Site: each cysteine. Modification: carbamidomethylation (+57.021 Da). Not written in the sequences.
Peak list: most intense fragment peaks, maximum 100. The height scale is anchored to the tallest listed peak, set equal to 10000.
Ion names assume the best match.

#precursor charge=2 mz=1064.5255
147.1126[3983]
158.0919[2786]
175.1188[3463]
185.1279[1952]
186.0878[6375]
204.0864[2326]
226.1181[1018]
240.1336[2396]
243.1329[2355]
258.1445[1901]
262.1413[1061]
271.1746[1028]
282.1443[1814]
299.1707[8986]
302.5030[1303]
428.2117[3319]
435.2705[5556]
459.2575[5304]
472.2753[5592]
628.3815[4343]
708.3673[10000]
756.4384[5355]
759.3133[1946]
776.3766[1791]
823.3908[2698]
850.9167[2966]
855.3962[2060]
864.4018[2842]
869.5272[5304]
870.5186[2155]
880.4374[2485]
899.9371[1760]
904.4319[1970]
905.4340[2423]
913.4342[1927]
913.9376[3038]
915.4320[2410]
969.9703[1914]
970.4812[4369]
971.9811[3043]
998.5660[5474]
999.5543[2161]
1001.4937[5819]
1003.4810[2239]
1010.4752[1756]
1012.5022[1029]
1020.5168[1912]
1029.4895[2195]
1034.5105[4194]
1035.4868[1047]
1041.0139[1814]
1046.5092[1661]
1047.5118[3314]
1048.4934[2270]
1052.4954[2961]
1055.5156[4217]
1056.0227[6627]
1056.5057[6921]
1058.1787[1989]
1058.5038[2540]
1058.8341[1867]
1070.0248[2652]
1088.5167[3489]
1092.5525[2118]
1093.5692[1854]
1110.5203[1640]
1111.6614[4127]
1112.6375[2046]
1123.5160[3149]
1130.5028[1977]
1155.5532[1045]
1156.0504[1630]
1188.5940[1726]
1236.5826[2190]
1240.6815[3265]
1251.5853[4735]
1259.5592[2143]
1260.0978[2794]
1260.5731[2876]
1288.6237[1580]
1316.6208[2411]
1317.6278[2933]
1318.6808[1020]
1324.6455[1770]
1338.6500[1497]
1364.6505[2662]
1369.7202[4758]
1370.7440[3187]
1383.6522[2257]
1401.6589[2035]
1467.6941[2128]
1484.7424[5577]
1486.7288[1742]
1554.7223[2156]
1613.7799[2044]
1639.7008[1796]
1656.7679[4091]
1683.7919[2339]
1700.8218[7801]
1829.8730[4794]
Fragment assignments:
| m/z | ion |
|---|---|
| 147.11 | y1+ |
| 262.14 | y2+ |
| 472.28 | y4+ |
| 628.38 | y5+ |
| 756.44 | y6+ |
| 869.53 | y7+ |
| 998.57 | y8+ |
| 1111.66 | y9+ |
| 1240.68 | y10+ |
| 1369.72 | y11+ |
| 1484.74 | y12+ |
| 1613.78 | y13+ |
| 1700.82 | y14+ |
| 850.92 | y14++ |
| 1829.87 | y15+ |
| 915.43 | y15++ |
| 971.98 | y16++ |
| 186.09 | b2+ |
| 299.17 | b3+ |
| 428.21 | b4+ |
| 759.31 | b7+ |
| 1130.50 | b10+ |
| 1656.77 | b14+ |
| 1683.79 | y14-NH3+ |
| 282.14 | b3-NH3+ |
| 158.09 | a2+ |
| 271.17 | a3+ |
| 1055.52 | p-H2O++ |
| 1056.02 | p-NH3++ |
Sequence: NALESEDEELEIQRPLDK [confident, 99%]
PTMs: none | Molecular formula: C89H146N24O36 | Theoretical neutral mass: 2127.0332 Da | Mass error: +1.5 ppm | Backbone bonds with an ion: 15 of 17 | Order not shown by the fragments: N1-A2, P15-L16

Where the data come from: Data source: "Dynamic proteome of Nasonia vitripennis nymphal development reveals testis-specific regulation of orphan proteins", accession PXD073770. Sample origin: Nasonia vitripennis. The protein sample was treated with trypsin for digestion. The instrument in this experiment was Q Exactive HF.